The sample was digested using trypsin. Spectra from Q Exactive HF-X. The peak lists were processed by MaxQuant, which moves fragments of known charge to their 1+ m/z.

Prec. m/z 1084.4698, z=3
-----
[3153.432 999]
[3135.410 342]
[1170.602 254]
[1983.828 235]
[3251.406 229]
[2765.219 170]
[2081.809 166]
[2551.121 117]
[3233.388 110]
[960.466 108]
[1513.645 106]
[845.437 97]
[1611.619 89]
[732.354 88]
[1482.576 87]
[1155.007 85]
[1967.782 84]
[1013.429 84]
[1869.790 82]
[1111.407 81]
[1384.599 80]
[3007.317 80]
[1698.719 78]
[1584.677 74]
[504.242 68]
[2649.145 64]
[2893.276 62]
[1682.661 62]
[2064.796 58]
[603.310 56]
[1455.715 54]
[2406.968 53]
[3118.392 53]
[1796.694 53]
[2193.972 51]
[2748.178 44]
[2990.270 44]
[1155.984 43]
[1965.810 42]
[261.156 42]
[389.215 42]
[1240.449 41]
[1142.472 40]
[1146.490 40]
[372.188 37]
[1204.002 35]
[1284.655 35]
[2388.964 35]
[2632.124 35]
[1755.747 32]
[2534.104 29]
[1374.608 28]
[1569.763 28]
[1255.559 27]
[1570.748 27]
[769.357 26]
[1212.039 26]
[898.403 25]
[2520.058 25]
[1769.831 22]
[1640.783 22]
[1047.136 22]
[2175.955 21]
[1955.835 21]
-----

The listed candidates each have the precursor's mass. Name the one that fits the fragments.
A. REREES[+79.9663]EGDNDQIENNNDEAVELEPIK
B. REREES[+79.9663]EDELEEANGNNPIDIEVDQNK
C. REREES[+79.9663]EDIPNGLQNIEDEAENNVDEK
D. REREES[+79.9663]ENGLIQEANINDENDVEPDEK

B
Count the b and y ions that match: 0 for A, 26 for B, 2 for C and 0 for D.

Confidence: 99%
Annotation:
y2: 261.156
y3-17: 372.188
y3: 389.215
y4: 504.242
y5: 603.310
y6: 732.354
b6-98: 769.357
y7: 845.437
b7-98: 898.403
y8: 960.466
b8-98: 1013.429
b8: 1111.407
b9-98: 1142.472
b19^2: 1146.490
b20-98^2: 1155.007
y10: 1170.602
b20^2: 1204.002
b9: 1240.449
b10-98: 1255.559
y11: 1284.655
b11-98: 1384.599
y13: 1455.715
b11: 1482.576
b12-98: 1513.645
y14: 1569.763
b13-98: 1584.677
b12: 1611.619
y15: 1640.783
b13: 1682.661
b14-98: 1698.719
b15-98: 1755.747
y16: 1769.831
b14: 1796.694
b16-98: 1869.790
b16: 1967.782
b17-98: 1983.828
b17-17: 2064.796
b17: 2081.809
b19-98: 2193.972
b20-18: 2388.964
b20: 2406.968
b21: 2520.058
b22-98: 2551.121
b23: 2748.178
b24-98: 2765.219
b25-98: 2893.276
b26-98: 3007.317
precursor: 3251.406